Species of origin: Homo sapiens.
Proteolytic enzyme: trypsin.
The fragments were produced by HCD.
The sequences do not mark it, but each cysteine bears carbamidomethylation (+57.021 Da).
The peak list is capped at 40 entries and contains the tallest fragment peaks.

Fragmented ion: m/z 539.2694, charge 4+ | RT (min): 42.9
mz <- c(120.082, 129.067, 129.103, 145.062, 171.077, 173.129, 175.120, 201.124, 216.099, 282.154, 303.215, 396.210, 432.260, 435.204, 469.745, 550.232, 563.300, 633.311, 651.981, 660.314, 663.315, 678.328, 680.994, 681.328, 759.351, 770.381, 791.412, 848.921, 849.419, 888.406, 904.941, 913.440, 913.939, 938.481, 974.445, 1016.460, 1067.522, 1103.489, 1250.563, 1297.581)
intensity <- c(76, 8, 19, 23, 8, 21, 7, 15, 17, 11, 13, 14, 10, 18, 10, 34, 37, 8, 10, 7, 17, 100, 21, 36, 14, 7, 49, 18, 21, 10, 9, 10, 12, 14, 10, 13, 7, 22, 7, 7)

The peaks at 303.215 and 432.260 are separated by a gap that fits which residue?
The match is glutamate (E): gap 129.045, residue mass 129.043.

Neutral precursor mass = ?
M = (m/z − 1.00728) × 4 = 2153.048 Da.

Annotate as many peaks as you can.
303.215: y2, 432.260: y3, 563.300: y4, 282.154: y4++, 678.328: y5, 791.412: y6, 396.210: y6++, 938.481: y7, 469.745: y7++, 1067.522: y8, 1297.581: y10, 848.921: y14++, 913.440: y15++, 651.981: y17+++, 680.994: y18+++, 201.124: b2, 129.103: y1-H2O, 660.314: y5-H2O, 173.129: a2, 129.067: int. GA, 145.062: int. SG, 216.099: int. SGA, 120.082: imm(F), 681.328: y18+++ isotope, 849.419: y14++ isotope, 913.939: y15++ isotope

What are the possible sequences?
ISGAEGTKLDDEFLDMERK
Certainty: 0.99

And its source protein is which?
Endophilin-A3 (SH3GL3, Q99963), residues 21 to 39.

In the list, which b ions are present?
b2.

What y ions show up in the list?
y2, y3, y4, y5, y6, y7, y8, y10, y14, y15, y17 and y18.